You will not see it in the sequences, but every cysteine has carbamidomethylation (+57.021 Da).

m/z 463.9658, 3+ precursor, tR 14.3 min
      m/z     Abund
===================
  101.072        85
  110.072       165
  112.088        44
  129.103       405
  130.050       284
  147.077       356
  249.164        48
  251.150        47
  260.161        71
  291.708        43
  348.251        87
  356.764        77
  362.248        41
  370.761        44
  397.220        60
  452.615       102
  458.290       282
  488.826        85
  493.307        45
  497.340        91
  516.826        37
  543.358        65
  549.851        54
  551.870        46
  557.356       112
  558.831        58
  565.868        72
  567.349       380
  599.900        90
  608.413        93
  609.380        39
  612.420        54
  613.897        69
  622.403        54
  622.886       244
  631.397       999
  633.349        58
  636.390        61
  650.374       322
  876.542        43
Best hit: KKTRIIPRHLQ - high, 99%
PTMs: none
Elemental formula: C62H112N22O14
Calculated monoisotopic mass: 1388.8728 Da
Mass error: +2.0 ppm
Explained intensity: 83%
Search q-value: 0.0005
Matched peaks: 101.07: immonium Q; 110.07: immonium H; 112.09: immonium R-NH3; 129.10: b2++; 130.05: y1-NH3; 147.08: y1; 249.16: b4-NH3++; 251.15: internal HL; 260.16: y2; 362.25: b6-NH3++; 370.76: b6++; 397.22: y3; 458.29: precursor-NH3+++; 488.83: b8-NH3++; 497.34: b8++; 516.83: y8++; 557.36: b9-NH3++; 558.83: y9-NH3++; 565.87: b9++; 567.35: y9++; 613.90: b10-NH3++; 622.89: y10-NH3++; 631.40: y10++; 633.35: y5-NH3; 650.37: y5; 876.54: y7

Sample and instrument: Source species: Macrostomum lignano. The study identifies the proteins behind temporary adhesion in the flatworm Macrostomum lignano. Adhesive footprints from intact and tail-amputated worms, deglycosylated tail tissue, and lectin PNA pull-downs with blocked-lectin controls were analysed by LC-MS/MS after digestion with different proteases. Sample conditions: strain: DV1; material: tail tissue; extract: deglycosylated. Digested with Lys-N. Run on Q Exactive, fragmented with HCD.